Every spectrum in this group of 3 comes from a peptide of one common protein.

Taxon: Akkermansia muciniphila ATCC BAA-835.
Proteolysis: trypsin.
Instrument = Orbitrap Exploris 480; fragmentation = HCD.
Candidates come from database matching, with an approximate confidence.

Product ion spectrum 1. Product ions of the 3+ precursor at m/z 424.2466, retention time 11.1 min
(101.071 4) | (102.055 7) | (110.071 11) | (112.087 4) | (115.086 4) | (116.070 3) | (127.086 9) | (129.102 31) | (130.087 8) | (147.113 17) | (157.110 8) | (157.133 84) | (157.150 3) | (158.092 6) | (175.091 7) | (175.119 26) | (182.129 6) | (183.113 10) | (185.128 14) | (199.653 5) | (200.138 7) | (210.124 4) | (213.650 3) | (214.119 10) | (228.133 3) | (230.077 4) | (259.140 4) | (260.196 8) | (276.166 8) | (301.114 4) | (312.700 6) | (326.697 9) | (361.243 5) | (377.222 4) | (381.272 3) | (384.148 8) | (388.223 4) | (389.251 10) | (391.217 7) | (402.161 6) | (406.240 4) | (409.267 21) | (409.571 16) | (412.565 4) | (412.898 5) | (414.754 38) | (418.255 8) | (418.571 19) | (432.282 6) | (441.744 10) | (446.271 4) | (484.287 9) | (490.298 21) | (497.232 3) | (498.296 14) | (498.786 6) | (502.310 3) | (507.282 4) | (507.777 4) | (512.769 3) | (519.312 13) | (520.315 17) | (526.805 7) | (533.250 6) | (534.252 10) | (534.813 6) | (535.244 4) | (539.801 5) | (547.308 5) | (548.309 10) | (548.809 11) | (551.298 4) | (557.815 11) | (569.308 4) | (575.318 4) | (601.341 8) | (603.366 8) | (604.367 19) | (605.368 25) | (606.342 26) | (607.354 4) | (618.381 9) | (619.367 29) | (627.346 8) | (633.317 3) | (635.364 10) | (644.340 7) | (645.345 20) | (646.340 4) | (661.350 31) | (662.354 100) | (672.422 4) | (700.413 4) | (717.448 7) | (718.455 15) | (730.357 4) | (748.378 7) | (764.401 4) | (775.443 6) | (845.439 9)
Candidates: {"RRLPEETLTR": "99%"}
Peak annotations: 102.055 -> immonium E | 112.087 -> immonium R-NH3 | 157.110 -> b2 2+ | 158.092 -> y1-NH3 | 175.119 -> y1 | 213.650 -> b3 2+ | 259.140 -> y2-NH3 | 276.166 -> y2 | 326.697 -> b5 2+ | 389.251 -> y3 | 391.217 -> b6 2+ | 409.267 -> b3-NH3 | 418.571 -> parent-NH3 3+ | 441.744 -> b7 2+ | 490.298 -> y4 | 539.801 -> b9-H2O 2+ | 548.809 -> b9 2+ | 557.815 -> y9 2+ | 635.364 -> b5-NH3 | 748.378 -> y6 | 764.401 -> b6-NH3 | 845.439 -> y7
Probably co-isolated: AINDATIK (2+), giving 147.113 -> y1 | 185.128 -> b2 | 260.196 -> y2 | 361.243 -> y3 | 432.282 -> y4 | 547.308 -> y5 | 661.350 -> y6

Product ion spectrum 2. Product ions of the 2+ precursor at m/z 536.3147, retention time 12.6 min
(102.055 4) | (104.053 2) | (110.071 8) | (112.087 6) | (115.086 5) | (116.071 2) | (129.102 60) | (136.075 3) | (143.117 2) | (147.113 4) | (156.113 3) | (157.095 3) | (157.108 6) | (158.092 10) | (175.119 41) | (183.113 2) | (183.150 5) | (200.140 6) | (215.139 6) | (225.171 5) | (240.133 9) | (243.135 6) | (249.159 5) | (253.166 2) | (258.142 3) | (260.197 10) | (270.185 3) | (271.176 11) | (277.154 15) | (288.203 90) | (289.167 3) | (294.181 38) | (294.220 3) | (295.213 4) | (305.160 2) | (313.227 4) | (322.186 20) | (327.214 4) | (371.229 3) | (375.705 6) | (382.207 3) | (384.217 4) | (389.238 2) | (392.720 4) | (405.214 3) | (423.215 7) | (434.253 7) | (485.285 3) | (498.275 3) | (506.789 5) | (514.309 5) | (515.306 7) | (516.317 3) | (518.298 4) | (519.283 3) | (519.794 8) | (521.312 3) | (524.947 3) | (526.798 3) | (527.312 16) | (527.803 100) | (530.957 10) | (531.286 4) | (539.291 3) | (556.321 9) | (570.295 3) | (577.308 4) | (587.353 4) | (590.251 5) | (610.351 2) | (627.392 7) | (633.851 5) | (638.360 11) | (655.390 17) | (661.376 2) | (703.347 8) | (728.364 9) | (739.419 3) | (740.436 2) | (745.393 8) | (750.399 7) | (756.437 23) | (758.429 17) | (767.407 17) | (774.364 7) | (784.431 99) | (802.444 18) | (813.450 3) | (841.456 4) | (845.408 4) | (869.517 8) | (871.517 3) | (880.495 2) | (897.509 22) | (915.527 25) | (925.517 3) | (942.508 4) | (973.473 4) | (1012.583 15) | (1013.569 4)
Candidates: {"RISQAVELR": "90%"}
Peak annotations: 102.055 -> immonium E | 112.087 -> immonium R-NH3 | 157.108 -> y1-H2O | 158.092 -> y1-NH3 | 175.119 -> y1 | 215.139 -> int. EL-CO | 243.135 -> int. EL | 253.166 -> b2-NH3 | 271.176 -> y2-NH3 | 288.203 -> y2 | 294.181 -> y5 2+ | 392.720 -> b7 2+ | 485.285 -> b4 | 516.317 -> y4 | 527.312 -> parent-H2O 2+ | 527.803 -> parent-NH3 2+ | 539.291 -> b5-NH3 | 556.321 -> b5 | 587.353 -> y5 | 627.392 -> a6 | 638.360 -> b6-NH3 | 655.390 -> b6 | 756.437 -> a7 | 767.407 -> b7-NH3 | 784.431 -> b7 | 802.444 -> y7 | 869.517 -> a8 | 880.495 -> b8-NH3 | 897.509 -> b8 | 915.527 -> y8

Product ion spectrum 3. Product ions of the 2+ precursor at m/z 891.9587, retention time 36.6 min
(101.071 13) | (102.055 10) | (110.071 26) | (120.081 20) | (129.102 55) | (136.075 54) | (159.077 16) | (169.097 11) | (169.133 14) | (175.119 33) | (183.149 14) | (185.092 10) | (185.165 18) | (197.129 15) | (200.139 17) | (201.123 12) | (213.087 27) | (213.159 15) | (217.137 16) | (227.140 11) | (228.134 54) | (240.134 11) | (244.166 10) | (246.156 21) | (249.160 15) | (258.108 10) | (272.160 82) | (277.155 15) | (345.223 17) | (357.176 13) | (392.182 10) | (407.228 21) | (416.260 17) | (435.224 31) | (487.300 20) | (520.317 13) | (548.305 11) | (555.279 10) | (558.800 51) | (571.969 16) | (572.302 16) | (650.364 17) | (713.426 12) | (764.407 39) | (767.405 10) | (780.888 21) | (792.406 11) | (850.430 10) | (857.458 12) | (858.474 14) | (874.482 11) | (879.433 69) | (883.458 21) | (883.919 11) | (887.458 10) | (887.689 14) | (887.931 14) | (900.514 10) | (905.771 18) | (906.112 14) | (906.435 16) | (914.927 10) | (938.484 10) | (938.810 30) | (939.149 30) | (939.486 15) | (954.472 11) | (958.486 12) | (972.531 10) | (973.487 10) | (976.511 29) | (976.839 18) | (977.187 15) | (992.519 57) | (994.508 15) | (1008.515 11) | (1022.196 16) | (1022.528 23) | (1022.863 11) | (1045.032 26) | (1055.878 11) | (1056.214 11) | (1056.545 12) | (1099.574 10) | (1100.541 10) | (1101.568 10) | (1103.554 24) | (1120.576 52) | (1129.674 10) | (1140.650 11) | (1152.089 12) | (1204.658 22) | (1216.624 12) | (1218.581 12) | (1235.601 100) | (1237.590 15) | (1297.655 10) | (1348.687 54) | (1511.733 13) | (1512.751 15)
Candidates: {"TGLYLDQLDNYAAVAR": "99%"}
Peak annotations: 101.071 -> immonium Q | 136.075 -> immonium Y | 159.077 -> b2 | 175.119 -> y1 | 244.166 -> a3 | 246.156 -> y2 | 272.160 -> b3 | 345.223 -> y3 | 357.176 -> int. LDQ | 392.182 -> int. YLD | 407.228 -> a4 | 416.260 -> y4 | 435.224 -> b4 | 487.300 -> y5 | 520.317 -> a5 | 548.305 -> b5 | 650.364 -> y6 | 764.407 -> y7 | 879.433 -> y8 | 887.458 -> b8-NH3 | 992.519 -> y9 | 1103.554 -> y10-NH3 | 1120.576 -> y10 | 1218.581 -> y11-NH3 | 1235.601 -> y11 | 1348.687 -> y12 | 1511.733 -> y13

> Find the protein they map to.
Putative SAM-dependent methyltransferase (Amuc_1821, B2UN28).

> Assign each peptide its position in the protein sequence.
RISQAVELR (78-86), RRLPEETLTR (88-97), TGLYLDQLDNYAAVAR (195-210).

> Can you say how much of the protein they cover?
9% of the sequence (35 out of 394 residues).